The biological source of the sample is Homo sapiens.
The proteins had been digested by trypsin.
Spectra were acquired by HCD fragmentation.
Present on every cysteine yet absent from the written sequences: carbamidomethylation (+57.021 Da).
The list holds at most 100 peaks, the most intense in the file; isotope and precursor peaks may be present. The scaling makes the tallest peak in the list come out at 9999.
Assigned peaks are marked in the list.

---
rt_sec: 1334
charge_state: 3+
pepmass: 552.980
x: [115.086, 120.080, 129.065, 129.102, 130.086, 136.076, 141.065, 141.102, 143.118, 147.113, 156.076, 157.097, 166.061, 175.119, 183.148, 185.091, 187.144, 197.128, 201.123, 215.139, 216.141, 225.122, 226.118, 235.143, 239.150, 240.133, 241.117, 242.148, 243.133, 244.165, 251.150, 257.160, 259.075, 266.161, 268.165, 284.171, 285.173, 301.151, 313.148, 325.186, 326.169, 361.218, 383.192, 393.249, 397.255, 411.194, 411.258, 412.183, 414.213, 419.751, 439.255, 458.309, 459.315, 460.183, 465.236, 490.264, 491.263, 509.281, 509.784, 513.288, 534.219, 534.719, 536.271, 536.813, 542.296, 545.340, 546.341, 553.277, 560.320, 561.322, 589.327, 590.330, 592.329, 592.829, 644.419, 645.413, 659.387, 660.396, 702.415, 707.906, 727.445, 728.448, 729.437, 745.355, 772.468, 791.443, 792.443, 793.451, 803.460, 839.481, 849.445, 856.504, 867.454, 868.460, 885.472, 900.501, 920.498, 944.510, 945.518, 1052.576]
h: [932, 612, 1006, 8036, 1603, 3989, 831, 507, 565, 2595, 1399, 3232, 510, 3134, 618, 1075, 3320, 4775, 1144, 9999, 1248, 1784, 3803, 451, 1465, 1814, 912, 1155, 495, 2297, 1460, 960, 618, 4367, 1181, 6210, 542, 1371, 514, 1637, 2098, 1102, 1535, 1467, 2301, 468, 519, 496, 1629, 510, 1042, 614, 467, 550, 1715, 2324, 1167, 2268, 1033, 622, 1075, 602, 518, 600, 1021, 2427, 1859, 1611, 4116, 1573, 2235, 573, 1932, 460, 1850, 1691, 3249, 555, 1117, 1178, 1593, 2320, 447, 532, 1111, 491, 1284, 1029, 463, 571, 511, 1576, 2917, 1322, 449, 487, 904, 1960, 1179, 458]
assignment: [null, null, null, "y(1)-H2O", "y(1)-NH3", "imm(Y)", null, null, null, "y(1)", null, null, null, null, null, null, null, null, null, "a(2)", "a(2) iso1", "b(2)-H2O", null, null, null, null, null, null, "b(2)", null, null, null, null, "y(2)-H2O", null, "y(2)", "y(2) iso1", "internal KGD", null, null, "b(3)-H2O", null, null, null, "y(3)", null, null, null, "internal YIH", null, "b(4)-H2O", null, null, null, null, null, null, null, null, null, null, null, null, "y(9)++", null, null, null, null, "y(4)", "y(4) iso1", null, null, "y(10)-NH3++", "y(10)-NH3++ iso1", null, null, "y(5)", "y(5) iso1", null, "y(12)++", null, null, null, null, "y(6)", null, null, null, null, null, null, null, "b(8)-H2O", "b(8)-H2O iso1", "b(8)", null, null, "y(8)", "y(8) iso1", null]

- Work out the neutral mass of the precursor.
  1655.918 Da. Working: subtract the proton mass 1.00728 from the m/z, then multiply by 3.

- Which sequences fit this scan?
  ELTLQKGDIVYIHK [very strong, 99%]

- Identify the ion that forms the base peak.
  What appears at m/z 215.139 is a(2), namely the first 2 residues (EL), charge 1+, minus CO.